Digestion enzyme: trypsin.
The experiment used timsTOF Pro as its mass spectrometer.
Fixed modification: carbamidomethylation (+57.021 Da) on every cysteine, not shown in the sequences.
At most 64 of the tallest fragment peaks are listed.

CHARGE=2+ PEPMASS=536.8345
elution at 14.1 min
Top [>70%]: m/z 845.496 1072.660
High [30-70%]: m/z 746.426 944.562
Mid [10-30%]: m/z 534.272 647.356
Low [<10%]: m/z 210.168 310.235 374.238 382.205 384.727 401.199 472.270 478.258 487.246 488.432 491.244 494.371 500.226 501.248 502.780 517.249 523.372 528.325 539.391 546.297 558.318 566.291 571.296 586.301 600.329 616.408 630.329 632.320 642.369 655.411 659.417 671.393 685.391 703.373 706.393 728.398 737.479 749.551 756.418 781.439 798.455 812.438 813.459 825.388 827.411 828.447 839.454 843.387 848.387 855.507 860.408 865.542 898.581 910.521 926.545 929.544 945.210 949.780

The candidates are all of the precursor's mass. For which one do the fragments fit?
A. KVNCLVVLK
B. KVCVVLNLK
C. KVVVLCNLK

Candidate C. b and y ions matched to peaks: 4 for A, 5 for B and 9 for C.

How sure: 99%
Assigned peaks: {"374.24": "y3+", "501.25": "internal-LCNL", "517.25": "y4-NH3+", "528.33": "p-NH3++", "534.27": "y4+", "539.39": "b5+", "630.33": "y5-NH3+", "647.36": "y5+", "746.43": "y6+", "813.46": "b7+", "845.50": "y7+", "926.55": "b8+", "944.56": "y8+", "1072.66": "p+"}